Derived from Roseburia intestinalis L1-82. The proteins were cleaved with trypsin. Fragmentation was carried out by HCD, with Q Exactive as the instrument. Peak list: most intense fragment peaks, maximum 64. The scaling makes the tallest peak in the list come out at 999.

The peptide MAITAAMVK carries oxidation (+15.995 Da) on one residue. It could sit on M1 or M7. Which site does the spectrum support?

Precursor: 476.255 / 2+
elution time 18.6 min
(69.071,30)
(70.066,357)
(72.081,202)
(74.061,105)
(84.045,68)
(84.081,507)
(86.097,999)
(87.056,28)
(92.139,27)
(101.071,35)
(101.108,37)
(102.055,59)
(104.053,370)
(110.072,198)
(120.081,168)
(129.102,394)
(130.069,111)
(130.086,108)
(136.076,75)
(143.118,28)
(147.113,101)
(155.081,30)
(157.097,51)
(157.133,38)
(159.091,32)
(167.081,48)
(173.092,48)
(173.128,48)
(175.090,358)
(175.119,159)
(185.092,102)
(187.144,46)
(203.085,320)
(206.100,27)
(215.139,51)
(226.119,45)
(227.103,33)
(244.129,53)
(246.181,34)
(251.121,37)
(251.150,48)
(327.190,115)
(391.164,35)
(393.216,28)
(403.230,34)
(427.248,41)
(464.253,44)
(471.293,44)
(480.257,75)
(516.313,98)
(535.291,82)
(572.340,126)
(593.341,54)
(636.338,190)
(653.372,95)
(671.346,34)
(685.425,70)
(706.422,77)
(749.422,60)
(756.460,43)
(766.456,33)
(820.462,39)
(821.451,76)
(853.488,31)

b2 at 203.085, y5 at 535.291 and y6 at 636.338: consistent with M7, not with M1. The answer is M7, corresponding to MAITAAM[+15.9949]VK.

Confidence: almost certain
Assignments: immonium V (72.081), immonium T (74.061), immonium K-NH3 (84.081), immonium L/I (86.097), immonium K (101.108), immonium M (104.053), y1-H2O (129.102), y1-NH3 (130.086), y1 (147.113), int TA-H2O (155.081), int TA (173.092), a2 (175.090), int IT-CO (187.144), b2 (203.085), int IT (215.139), int TAA-H2O (226.119), int TAA (244.129), y2 (246.181), int TAAM[+15.9949] (391.164), y3 (393.216), y4 (464.253), y5-CH4SO (471.293), y5 (535.291), y6-CH4SO (572.340), y6 (636.338), y7-CH4SO (685.425), y7 (749.422), y8-CH4SO (756.460), y8 (820.462)